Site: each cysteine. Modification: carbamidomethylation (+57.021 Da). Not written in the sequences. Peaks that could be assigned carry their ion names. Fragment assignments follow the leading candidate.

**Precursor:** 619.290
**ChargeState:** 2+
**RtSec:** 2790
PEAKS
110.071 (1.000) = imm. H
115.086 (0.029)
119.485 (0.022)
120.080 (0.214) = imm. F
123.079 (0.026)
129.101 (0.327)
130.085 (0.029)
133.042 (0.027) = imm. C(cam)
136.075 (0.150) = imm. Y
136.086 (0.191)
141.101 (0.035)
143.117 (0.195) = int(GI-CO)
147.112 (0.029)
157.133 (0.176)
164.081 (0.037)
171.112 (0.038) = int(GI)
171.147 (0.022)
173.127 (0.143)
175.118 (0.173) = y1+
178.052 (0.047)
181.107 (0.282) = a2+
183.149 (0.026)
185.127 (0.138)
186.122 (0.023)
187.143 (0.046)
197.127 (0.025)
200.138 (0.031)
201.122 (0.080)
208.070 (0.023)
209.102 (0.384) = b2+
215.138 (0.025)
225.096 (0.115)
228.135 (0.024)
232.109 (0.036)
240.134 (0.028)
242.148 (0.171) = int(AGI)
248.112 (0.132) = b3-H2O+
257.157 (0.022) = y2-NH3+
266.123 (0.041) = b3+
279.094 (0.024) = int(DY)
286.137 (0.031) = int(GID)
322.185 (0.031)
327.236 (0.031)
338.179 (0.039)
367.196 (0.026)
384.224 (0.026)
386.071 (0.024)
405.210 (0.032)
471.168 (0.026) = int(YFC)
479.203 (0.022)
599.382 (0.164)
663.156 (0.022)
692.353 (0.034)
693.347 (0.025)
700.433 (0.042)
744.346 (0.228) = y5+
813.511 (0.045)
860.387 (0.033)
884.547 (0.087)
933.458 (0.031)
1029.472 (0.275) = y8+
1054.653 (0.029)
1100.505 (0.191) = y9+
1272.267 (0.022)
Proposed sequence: HAGIDYFCVR, 0.98
Mods: only the fixed ones; Calculated monoisotopic mass: 1236.5710 Da; Matched intensity: 59%; Backbone bonds with an ion: 5 of 9; Source protein: Exopolysaccharide phosphotransferase SCO2594 (SCO2594, Q9L1I2); Observed mass: 1236.565 Da; Order taken from the database: I4-D5, Y6-V9

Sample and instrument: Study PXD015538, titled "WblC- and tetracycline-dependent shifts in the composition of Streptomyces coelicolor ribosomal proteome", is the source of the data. Sample source (organism): Streptomyces coelicolor A3(2). The study tests whether the antibiotic-responsive transcription factor WblC (WhiB7) changes the protein composition of ribosomes during tetracycline stress in Streptomyces coelicolor. 70S ribosome fractions from untreated wild type, tetracycline-treated wild type and tetracycline-treated ΔwblC cells were compared by label-free quantitative proteomics. The sample: strain: A3(2); material: 70S ribosome fraction; genotype: wblC deletion mutant; treatment: tetracycline; dose: 0.25 µg/ml; time: 2 h. Digestion was done with trypsin. Acquisition: HCD on Q Exactive.